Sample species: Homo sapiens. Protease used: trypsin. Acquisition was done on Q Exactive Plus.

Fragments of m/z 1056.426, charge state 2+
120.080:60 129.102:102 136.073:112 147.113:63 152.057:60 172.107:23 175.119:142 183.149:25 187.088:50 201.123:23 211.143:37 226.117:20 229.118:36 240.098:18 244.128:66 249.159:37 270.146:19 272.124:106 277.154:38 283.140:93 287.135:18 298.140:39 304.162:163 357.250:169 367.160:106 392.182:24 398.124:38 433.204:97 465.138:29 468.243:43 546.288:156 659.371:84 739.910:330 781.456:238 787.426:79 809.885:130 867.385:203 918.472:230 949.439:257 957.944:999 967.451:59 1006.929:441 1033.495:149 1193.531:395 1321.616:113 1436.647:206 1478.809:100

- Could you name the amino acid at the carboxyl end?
  Arginine, R.

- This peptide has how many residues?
  It has 16 residues.

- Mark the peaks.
  175.119 → y1+
287.135 → y2-NH3+
298.140 → b3-H3PO4+
304.162 → y2+
433.204 → y3+
465.138 → b4-H3PO4+
546.288 → y4+
659.371 → y5+
787.426 → y6+
809.885 → y13-H3PO4++
918.472 → y7+
1033.495 → y8+
1193.531 → y9+
1321.616 → y10+
1436.647 → y11+

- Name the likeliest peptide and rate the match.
  S(+79.97)LDS(+79.97)LDKC(+57.02)DMQILEER (0.99)